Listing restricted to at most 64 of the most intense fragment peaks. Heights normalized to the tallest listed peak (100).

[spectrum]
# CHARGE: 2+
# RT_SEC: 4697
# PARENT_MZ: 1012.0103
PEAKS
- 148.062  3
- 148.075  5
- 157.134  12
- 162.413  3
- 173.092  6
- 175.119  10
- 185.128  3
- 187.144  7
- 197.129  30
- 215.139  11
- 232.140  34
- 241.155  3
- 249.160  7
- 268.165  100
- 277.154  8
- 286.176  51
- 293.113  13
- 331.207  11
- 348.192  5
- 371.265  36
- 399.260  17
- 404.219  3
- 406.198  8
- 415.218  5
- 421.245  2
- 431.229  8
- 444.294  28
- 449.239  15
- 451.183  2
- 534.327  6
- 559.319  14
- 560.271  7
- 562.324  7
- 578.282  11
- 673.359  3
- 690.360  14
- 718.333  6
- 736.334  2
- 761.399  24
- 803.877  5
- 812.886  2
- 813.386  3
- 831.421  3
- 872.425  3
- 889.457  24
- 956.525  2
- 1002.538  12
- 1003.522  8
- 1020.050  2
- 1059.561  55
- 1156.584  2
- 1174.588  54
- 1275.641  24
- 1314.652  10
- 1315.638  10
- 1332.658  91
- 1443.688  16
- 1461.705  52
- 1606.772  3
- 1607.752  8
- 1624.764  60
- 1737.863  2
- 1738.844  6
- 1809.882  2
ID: ITAIYEGTN[+0.9840]GIQAMDLVGR, 0.99
Elemental formula: C87H143N23O30S
Calculated mass: 2022.0092 Da
Mass error: -1.6 ppm
Backbone bonds with an ion: 17 of 18
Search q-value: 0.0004
Protein match: 3-methylmercaptopropionyl-CoA dehydrogenase (Pden_0434, A1AZ54)
Position in protein: 417-435
Organism: Paracoccus denitrificans
Stretches of unproven order: I1-T2
Annotated peaks: b3-H2O = 268.165; y13 = 1332.658; y15 = 1624.764; y10 = 1059.561; y11 = 1174.588; y14 = 1461.705; b3 = 286.176; a4 = 371.265; y2 = 232.140; b2-H2O = 197.129; y4 = 444.294; y7 = 761.399; y12 = 1275.641; y8 = 889.457; b4 = 399.260; y14-H2O = 1443.688; TAIY internal = 449.239; y5 = 559.319; y6 = 690.360; YE internal = 293.113; y9 = 1002.538; AI-CO internal = 157.134; y3 = 331.207; b2 = 215.139; y13-H2O = 1314.652; y1 = 175.119; IY internal = 277.154; IYE internal = 406.198; a2 = 187.144; b5 = 562.324; IY-CO internal = 249.160; TA internal = 173.092; a5 = 534.327; y15-H2O 2+ = 803.877; AIY internal = 348.192; y8-NH3 = 872.425; y15 2+ M+1 = 813.386; AI internal = 185.128; b6-H2O = 673.359; b8-H2O = 831.421; y11-H2O = 1156.584; y15 2+ = 812.886; YEGT internal = 451.183; y16 = 1737.863

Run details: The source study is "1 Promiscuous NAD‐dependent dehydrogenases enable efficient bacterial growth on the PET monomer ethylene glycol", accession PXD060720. The sample was taken from Paracoccus denitrificans SD1. Experimental condition: material: cells. Proteins were subjected to digestion with trypsin. Peptides were fragmented with HCD and the spectra were recorded on Orbitrap Exploris 480.